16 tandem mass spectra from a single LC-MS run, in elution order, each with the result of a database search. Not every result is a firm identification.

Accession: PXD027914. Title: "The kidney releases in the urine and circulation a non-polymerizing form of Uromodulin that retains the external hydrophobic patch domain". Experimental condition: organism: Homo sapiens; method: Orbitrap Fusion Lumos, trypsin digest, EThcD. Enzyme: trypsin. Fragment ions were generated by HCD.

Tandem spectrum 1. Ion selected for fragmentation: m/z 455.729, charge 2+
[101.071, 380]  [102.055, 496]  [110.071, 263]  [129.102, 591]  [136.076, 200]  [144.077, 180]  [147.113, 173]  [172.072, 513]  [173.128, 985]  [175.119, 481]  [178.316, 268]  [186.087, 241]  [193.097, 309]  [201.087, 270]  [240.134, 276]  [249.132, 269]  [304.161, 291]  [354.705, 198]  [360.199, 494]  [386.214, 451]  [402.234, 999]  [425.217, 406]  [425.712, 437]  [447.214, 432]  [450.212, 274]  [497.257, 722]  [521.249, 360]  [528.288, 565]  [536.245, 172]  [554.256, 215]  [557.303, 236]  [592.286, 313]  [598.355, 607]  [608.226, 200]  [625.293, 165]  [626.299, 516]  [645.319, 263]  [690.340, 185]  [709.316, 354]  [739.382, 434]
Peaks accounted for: y1 +R at 175.12 | y3 +GQ at 360.20 | y4 +H at 497.26 | y4^2 at 249.13 | y5 +E at 626.30 | y6 +L at 739.38 | b1 +(carb)-Q at 172.07 | a1 at 144.08 | precursor-NH3^2 at 447.21 | imm(Q) at 101.07 | imm(E) at 102.06 | imm(H) at 110.07
Putative peptide: (carb)-QLEHGQR
Match confidence: strong
Modifications: carbamylation on the N-terminus; Elemental formula: C36H59N15O13; Matched intensity: 34%; Precursor neutral mass: 909.443 Da

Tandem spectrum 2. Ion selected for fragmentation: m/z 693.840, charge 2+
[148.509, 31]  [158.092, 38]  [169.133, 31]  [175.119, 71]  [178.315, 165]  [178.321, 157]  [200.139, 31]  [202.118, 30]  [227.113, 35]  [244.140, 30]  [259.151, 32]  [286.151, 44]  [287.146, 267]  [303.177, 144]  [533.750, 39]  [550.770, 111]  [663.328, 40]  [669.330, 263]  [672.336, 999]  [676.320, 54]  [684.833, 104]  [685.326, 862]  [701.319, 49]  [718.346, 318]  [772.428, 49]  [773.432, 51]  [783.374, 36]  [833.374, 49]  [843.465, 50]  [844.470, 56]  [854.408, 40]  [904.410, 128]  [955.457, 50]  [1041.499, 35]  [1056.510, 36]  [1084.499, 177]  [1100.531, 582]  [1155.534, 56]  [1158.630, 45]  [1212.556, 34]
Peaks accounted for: y1 +R at 175.12 | y3 +AG at 303.18 | y7 at 718.35 | y8 +D at 833.37 | y9 +A at 904.41 | y11 +PV at 1100.53 | y11^2 at 550.77 | b2 +(carb)-SR at 287.15 | b6 at 669.33 | b7 +N at 783.37 | b8 +A at 854.41 | b9 +T at 955.46 | b10 +E at 1084.50 | b11 +A at 1155.53 | b12 +G at 1212.56 | y1-NH3 at 158.09 | y3-NH3 at 286.15 | y7-NH3 at 701.32 | b10-H2O^2 at 533.75 | a2 at 259.15 | a10 at 1056.51 | precursor-H2O^2 at 684.83 | precursor-NH3^2 at 685.33
Putative peptide: (carb)-SRPVADNATEAGR
Match confidence: moderate
Precursor neutral mass: 1385.665 Da

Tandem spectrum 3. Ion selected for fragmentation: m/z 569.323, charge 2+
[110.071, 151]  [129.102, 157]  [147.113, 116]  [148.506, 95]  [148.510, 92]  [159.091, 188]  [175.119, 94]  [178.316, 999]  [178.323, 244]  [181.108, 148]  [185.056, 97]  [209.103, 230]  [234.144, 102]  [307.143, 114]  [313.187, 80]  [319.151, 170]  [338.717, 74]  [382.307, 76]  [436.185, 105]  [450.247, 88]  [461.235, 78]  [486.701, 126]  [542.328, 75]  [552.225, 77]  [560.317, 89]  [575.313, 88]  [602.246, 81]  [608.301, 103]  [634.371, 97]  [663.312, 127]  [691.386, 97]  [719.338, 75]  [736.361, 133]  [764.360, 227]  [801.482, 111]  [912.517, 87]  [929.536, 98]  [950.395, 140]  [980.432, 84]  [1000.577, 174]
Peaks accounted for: y1 +K at 147.11 | y2 +S at 234.14 | y6 at 575.31 | y8 +LL at 801.48 | y9 +Q at 929.54 | y10 +A at 1000.58 | b2 +HA at 209.10 | b4 +QL at 450.25 | b6 +LA at 634.37 | b7 +G at 691.39 | y1-H2O at 129.10 | y9-NH3 at 912.52 | b3-H2O at 319.15 | a2 at 181.11 | precursor-H2O^2 at 560.32 | int AQL at 313.19 | imm(H) at 110.07
Putative peptide: HAQLLAGVNSK
Match confidence: very strong
Modifications: none; Elemental formula: C49H84N16O15; Matched intensity: 37%; Precursor neutral mass: 1136.631 Da; Termini: one end was not made by the enzyme

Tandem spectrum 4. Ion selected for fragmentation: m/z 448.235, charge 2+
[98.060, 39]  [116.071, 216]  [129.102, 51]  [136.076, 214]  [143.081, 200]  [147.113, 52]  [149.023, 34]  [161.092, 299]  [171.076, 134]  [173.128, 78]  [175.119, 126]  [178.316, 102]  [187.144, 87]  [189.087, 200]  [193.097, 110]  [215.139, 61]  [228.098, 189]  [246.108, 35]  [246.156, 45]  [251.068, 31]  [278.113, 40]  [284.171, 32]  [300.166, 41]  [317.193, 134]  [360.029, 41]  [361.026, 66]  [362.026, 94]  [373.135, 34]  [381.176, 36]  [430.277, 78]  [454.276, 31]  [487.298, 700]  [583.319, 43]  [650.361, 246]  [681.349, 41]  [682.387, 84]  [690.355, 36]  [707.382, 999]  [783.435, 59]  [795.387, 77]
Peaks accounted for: y1 +R at 175.12 | y2 +A at 246.16 | y3 +A at 317.19 | y4 +L at 430.28 | y5 +G at 487.30 | y6 +Y at 650.36 | y7 +G at 707.38 | b2 +ST at 189.09 | b3 +G at 246.11 | y3-NH3 at 300.17 | y7-NH3 at 690.36 | b2-H2O at 171.08 | b3-H2O at 228.10 | a2 at 161.09 | int AA at 143.08 | int GYG at 278.11 | imm(Y) at 136.08
Putative peptide: STGYGLAAR
Match confidence: very strong
Modifications: none; Elemental formula: C38H62N12O13; Matched intensity: 71%; Precursor neutral mass: 894.455 Da; Termini: one end was not made by the enzyme

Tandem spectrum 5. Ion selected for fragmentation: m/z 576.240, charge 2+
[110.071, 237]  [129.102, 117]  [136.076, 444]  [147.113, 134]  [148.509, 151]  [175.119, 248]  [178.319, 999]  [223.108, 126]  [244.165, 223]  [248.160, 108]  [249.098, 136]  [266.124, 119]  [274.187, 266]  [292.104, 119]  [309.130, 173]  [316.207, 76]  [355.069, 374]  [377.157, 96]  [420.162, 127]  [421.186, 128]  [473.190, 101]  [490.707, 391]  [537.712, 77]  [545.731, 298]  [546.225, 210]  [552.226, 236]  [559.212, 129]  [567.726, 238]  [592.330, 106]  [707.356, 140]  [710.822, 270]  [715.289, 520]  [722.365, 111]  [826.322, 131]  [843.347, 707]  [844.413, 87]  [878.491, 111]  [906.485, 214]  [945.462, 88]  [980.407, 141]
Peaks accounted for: y1 +R at 175.12 | y3 +MD at 421.19 | y4 +M at 552.23 | y5 +Y at 715.29 | y6 +Q at 843.35 | y7 +H at 980.41 | y7^2 at 490.71 | b2 +(carb)-QH at 309.13 | y6-NH3 at 826.32 | b2-NH3 at 292.10 | b3-NH3 at 420.16 | precursor-NH3^2 at 567.73 | int HQ at 266.12 | imm(H) at 110.07 | imm(Y) at 136.08
Putative peptide: (carb)-QHQYMMDR
Match confidence: moderate
Precursor neutral mass: 1150.465 Da

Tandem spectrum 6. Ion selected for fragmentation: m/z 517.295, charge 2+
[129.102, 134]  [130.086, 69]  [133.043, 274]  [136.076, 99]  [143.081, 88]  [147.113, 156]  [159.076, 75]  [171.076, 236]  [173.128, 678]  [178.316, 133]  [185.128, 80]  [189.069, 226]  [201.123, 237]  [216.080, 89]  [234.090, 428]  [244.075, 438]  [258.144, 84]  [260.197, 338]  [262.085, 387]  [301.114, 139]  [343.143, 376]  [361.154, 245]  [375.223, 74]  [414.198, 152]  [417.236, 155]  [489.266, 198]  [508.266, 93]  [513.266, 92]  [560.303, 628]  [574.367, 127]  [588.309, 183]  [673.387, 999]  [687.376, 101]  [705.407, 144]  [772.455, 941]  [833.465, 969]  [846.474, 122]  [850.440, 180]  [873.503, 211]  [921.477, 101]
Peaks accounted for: y1 +K at 147.11 | y5 at 574.37 | y6 +M at 705.41 | y8 +GA at 833.47 | y8^2 at 417.24 | b2 +TV at 201.12 | b3 +G at 258.14 | y1-H2O at 129.10 | y1-NH3 at 130.09 | a2 at 173.13 | int GAMT at 361.15
Putative peptide: TVGAMTGLRK
Match confidence: very strong
Modifications: none; Elemental formula: C43H80N14O13S; Matched intensity: 29%; Precursor neutral mass: 1032.575 Da; Termini: one end was not made by the enzyme

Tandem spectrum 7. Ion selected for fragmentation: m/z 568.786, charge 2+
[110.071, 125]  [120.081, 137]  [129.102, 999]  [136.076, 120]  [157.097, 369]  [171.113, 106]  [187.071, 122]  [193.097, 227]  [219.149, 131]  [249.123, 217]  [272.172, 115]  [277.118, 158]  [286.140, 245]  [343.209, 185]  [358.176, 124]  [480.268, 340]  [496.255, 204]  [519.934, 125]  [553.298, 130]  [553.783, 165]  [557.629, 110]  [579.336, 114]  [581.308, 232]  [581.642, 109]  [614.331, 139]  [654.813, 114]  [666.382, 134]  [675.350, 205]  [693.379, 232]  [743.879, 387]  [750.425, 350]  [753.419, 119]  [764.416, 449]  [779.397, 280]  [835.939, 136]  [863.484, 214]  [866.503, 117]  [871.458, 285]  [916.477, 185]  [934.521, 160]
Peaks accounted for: y5 at 553.30 | y6 +I at 666.38 | y8 +SY at 916.48 | y1-H2O at 129.10 | a2 at 193.10 | imm(F) at 120.08 | imm(Y) at 136.08
Putative peptide: GYSYITGTFK
Match confidence: moderate
Precursor neutral mass: 1135.557 Da

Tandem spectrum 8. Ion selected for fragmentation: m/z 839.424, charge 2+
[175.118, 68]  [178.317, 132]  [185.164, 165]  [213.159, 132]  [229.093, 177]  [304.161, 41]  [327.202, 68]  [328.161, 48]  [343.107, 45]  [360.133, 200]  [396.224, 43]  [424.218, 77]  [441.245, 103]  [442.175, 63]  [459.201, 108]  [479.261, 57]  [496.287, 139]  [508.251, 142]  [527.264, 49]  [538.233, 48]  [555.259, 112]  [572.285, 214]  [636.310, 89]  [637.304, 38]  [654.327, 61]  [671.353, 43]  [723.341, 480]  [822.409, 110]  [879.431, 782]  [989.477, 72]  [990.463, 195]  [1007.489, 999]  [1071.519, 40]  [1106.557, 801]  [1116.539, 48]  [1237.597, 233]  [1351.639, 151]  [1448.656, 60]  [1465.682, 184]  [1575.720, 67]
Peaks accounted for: y1 +R at 175.12 | y2 +E at 304.16 | y4 +GF at 508.25 | y5 +Q at 636.31 | y6 +S at 723.34 | y7 +V at 822.41 | y8 +G at 879.43 | y9 +Q at 1007.49 | y10 +V at 1106.56 | y11 +M at 1237.60 | y12 +N at 1351.64 | y13 +N at 1465.68 | b2 +LV at 213.16 | b3 +N at 327.20 | b4 +N at 441.25 | b5 +M at 572.29 | b6 +V at 671.35 | y9-H2O at 989.48 | y9-NH3 at 990.46 | y13-NH3 at 1448.66 | b4-NH3 at 424.22 | b5-NH3 at 555.26 | b6-NH3 at 654.33 | a2 at 185.16 | int NN at 229.09 | int VNN at 328.16 | int NNM at 360.13 | int VNNM at 459.20
Putative peptide: LVNNMVQGVSQGFER
Match confidence: very strong
Modifications: none; Elemental formula: C71H116N22O23S; Matched intensity: 88%; Precursor neutral mass: 1676.833 Da; Termini: one end was not made by the enzyme

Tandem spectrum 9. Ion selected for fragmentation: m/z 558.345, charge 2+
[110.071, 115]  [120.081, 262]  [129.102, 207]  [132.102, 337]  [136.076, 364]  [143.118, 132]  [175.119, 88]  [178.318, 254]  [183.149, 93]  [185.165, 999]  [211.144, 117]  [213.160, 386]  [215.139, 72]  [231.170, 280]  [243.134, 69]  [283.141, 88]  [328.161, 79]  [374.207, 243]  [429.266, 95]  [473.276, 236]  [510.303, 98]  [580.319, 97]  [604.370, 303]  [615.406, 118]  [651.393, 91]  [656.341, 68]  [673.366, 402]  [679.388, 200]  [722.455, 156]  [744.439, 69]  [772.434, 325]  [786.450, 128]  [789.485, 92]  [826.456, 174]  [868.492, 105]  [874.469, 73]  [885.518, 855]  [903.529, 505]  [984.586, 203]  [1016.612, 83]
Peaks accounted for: y1 +I at 132.10 | y2 +V at 231.17 | y5 +PLY at 604.37 | y7 +GK at 789.49 | y8 +N at 903.53 | y9 +L at 1016.61 | b2 +VL at 213.16 | b7 at 722.46 | b8 +Y at 885.52 | b9 +V at 984.59 | b8-NH3 at 868.49 | a2 at 185.17 | int PL-CO at 183.15 | int PL at 211.14 | int PLY at 374.21 | int PLYV at 473.28 | imm(Y) at 136.08
Putative peptide: VLNGKPLYVI
Match confidence: very strong
Modifications: none; Elemental formula: C54H90N12O13; Matched intensity: 62%; Precursor neutral mass: 1114.675 Da; Termini: one end was not made by the enzyme

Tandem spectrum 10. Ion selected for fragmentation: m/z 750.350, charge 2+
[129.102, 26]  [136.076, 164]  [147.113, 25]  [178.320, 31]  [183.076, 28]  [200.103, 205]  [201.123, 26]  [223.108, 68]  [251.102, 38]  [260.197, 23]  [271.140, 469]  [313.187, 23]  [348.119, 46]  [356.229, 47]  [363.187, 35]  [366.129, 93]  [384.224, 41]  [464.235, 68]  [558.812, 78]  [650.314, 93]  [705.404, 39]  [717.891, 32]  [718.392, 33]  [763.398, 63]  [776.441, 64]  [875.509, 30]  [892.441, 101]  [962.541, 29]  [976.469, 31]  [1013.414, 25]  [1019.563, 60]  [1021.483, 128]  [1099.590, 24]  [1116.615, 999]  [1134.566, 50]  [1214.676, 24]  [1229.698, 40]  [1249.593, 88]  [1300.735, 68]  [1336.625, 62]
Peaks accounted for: y1 +K at 147.11 | y3 +SE at 363.19 | y4 +T at 464.24 | y5 +W at 650.31 | y6 +I at 763.40 | y7 +E at 892.44 | y8 +E at 1021.48 | y9 +L at 1134.57 | y10 +D at 1249.59 | y11 +S at 1336.63 | b2 +YS at 251.10 | b3 +D at 366.13 | y1-H2O at 129.10 | b3-H2O at 348.12 | a2 at 223.11 | imm(Y) at 136.08
Putative peptide: YSDLEEIWTSEK
Match confidence: very strong
Modifications: none; Elemental formula: C67H98N14O25; Matched intensity: 32%; Precursor neutral mass: 1498.685 Da; Termini: one end was not made by the enzyme

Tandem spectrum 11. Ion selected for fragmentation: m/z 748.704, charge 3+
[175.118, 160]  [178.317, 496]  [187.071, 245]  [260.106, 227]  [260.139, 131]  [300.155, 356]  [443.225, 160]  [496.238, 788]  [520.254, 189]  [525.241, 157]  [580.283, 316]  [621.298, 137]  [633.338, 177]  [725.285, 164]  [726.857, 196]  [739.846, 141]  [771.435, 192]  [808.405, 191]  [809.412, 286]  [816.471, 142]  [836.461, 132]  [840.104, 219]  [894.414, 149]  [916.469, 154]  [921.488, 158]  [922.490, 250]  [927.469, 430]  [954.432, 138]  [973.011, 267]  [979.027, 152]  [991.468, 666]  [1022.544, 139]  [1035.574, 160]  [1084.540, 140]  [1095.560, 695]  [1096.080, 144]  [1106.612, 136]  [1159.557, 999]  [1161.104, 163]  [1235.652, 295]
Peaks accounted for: y1 +R at 175.12 | y4 +MVD at 520.25 | y5 +L at 633.34 | y7 +NM(ox) at 894.41 | y8 +P at 991.47 | y8^2 at 496.24 | y10 +PA at 1159.56 | y10^2 at 580.28 | b2 +GE at 187.07 | b3 +L at 300.16 | b11 at 1084.54 | y8-CH4SO at 927.47 | y10-CH4SO at 1095.56 | b10-NH3 at 954.43
Putative peptide: GELFGPGNAQLPAPNM(ox)LMVDR selected as M+1
Match confidence: strong
Modifications: oxidation on M16; Elemental formula: C97H155N27O30S2; Matched intensity: 52%; Precursor neutral mass: 2243.090 Da (M+1 peak)

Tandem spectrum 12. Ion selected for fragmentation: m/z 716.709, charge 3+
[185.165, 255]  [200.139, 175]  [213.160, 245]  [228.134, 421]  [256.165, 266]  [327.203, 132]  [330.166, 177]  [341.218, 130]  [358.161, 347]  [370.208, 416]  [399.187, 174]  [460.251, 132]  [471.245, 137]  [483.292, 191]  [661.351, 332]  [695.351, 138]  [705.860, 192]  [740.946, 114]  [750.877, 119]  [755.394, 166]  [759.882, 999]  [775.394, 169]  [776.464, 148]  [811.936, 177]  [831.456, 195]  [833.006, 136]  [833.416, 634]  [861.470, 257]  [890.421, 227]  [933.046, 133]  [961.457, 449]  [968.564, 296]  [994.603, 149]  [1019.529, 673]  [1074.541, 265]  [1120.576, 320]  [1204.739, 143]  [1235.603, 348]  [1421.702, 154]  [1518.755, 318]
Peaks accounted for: y9 at 1019.53 | y10 +T at 1120.58 | y11 +D at 1235.60 | y13 +SV at 1421.70 | y14 +P at 1518.76 | y14^2 at 759.88 | y15^2 +F at 833.42 | b2 +(carb)-VL at 256.17 | b3 +N at 370.21 | b4 +I at 483.29 | y14-H2O^2 at 750.88 | int LN-CO at 200.14 | int LN at 228.13 | int LNI at 341.22 | int PSVD at 399.19
Putative peptide: (carb)-VLNIFPSVDTPTC(cam)ATSVRK
Match confidence: very weak
Precursor neutral mass: 2147.105 Da

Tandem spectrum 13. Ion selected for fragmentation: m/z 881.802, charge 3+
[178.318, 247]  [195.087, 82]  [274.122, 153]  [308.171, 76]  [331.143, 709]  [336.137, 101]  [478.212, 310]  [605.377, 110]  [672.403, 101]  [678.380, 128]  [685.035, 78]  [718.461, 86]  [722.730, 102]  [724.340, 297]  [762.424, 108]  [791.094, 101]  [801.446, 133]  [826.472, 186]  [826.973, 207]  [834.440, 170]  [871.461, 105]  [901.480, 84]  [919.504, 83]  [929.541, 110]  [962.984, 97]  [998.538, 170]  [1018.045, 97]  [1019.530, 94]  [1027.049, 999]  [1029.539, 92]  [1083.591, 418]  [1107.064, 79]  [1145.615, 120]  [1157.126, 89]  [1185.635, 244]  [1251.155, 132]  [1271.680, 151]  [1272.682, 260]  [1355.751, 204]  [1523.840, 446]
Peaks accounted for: y6 at 672.40 | y7 +E at 801.45 | y8 +K at 929.54 | y10 +TD at 1145.62 | y12 +PI at 1355.75 | y12^2 at 678.38 | y14 +PA at 1523.84 | y14^2 at 762.42 | y15^2 +K at 826.47 | y17^2 +AD at 919.50 | y19^2 +GT at 998.54 | y20^2 +G at 1027.05 | y21^2 +I at 1083.59 | y22^2 +F at 1157.13 | y23^2 +G at 1185.64 | y24^2 +M at 1251.16 | y24^3 at 834.44 | b2 +(carb)-VM at 274.12 | b3 +G at 331.14 | b4 +F at 478.21 | y20-H2O^2 at 1018.05 | int MGF at 336.14 | y15^2+i at 826.97
Putative peptide: (carb)-VMGFIGGTADKPAPITDKEAEAILR
Match confidence: strong
Modifications: carbamylation on the N-terminus; Elemental formula: C116H191N31O37S; Matched intensity: 72%; Precursor neutral mass: 2642.384 Da

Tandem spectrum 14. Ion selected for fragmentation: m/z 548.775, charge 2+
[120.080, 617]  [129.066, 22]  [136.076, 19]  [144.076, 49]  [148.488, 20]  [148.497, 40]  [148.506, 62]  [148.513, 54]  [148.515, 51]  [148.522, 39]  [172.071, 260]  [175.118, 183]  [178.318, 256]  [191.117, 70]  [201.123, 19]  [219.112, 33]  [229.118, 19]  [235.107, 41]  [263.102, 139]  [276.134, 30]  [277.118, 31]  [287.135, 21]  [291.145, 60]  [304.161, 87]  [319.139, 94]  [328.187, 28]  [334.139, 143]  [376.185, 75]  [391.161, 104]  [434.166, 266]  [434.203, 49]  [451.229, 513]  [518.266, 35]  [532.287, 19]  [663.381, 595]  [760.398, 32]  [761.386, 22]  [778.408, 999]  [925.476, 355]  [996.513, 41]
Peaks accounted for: y1 +R at 175.12 | y2 +E at 304.16 | y3 +F at 451.23 | y5 +LV at 663.38 | y6 +D at 778.41 | y7 +F at 925.48 | y8 +A at 996.51 | b2 +(carb)-GA at 172.07 | b3 +F at 319.14 | b4 +D at 434.17 | y2-NH3 at 287.14 | y3-NH3 at 434.20 | y4-H2O at 532.29 | y6-H2O at 760.40 | y6-NH3 at 761.39 | a2 at 144.08 | a3 at 291.15 | int AF-CO at 191.12 | int DL-CO at 201.12 | int AF at 219.11 | int DL at 229.12 | int FD-CO at 235.11 | int FD at 263.10 | int FE at 277.12 | int DLV at 328.19 | int AFD at 334.14 | int FDL at 376.19 | imm(F) at 120.08
Putative peptide: (carb)-GAFDLVFER
Match confidence: strong
Modifications: carbamylation on the N-terminus; Elemental formula: C50H73N13O15; Matched intensity: 87%; Precursor neutral mass: 1095.535 Da

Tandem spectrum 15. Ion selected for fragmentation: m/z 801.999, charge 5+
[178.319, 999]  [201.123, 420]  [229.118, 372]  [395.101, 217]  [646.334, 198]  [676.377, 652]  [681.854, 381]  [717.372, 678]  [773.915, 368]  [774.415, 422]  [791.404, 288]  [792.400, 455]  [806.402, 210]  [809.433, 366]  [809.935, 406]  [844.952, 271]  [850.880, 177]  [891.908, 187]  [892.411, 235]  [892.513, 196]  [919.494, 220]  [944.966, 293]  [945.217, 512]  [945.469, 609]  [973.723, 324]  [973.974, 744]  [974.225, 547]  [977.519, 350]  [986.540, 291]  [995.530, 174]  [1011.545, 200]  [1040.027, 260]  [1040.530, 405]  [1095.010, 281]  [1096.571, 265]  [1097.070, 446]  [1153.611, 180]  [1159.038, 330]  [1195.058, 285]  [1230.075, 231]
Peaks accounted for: y6 at 676.38 | y7 +D at 791.40 | y8 +K at 919.49 | y12^2 at 646.33 | y13^2 +A at 681.85 | y14^2 +A at 717.37 | y15^2 +L at 773.92 | y16^2 +A at 809.43 | y17^2 +A at 844.95 | y20^2 +FDQ at 1040.03 | y21^2 +L at 1096.57 | b2 +LD at 229.12 | b15^2 at 850.88 | b19^2 at 1095.01 | b20^2 +Q at 1159.04 | b22^2 +AA at 1230.08 | a2 at 201.12 | y15^2+i at 774.42 | y7+i at 792.40 | y16^2+i at 809.94 | y20^2+i at 1040.53 | y21^2+i at 1097.07
Putative peptide: LDGEQSEERFGDLSHILFDQAALAAGDSLKDPAAYVR selected as M+1
Match confidence: strong
Modifications: none; Elemental formula: C175H270N48O60; Matched intensity: 55%; Precursor neutral mass: 4004.959 Da (M+1 peak)

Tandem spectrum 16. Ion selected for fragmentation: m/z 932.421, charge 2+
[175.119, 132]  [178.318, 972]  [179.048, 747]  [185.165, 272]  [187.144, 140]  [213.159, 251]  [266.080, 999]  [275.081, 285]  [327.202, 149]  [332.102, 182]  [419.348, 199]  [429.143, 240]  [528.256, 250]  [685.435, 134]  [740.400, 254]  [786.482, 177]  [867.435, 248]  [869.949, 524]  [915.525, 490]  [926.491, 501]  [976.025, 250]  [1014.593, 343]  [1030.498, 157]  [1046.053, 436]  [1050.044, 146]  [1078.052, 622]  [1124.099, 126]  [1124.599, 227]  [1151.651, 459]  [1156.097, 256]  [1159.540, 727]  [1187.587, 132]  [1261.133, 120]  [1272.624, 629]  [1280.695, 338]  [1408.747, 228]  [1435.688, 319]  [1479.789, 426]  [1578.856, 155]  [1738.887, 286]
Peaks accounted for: none made
Putative peptide: none found
Precursor neutral mass: 1862.827 Da